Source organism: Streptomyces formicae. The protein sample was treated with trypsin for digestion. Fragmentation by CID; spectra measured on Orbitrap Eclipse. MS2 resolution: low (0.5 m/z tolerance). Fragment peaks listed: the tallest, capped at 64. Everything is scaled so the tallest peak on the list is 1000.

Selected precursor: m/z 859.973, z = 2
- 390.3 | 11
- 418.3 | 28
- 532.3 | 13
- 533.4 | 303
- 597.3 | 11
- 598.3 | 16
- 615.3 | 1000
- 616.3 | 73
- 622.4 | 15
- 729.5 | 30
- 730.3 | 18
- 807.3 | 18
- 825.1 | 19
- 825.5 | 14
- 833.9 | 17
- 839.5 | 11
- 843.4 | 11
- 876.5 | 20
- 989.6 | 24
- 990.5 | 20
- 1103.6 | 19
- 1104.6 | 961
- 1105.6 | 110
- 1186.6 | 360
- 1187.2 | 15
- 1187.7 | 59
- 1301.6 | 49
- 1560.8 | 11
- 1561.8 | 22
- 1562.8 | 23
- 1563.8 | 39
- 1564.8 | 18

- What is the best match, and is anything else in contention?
  (tmtpro)-LDPVFLDPGTGQR (confidence 0.99)

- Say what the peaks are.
  a1 390.3
b1 418.3
b2 533.4
y6-H2O 597.3
y6 615.3
y6 iso1 616.3
b4 729.5
b5 876.5
b6 989.6
b7 1104.6
b7 iso1 1105.6
y11 1186.6
y12 1301.6

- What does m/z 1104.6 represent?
  The annotation at m/z 1104.6 is b7, which stands for the first 7 residues (LDPVFLD), charge 1+.

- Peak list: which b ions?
  b1, b2, b4, b5, b6 and b7.

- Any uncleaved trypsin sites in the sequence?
  No.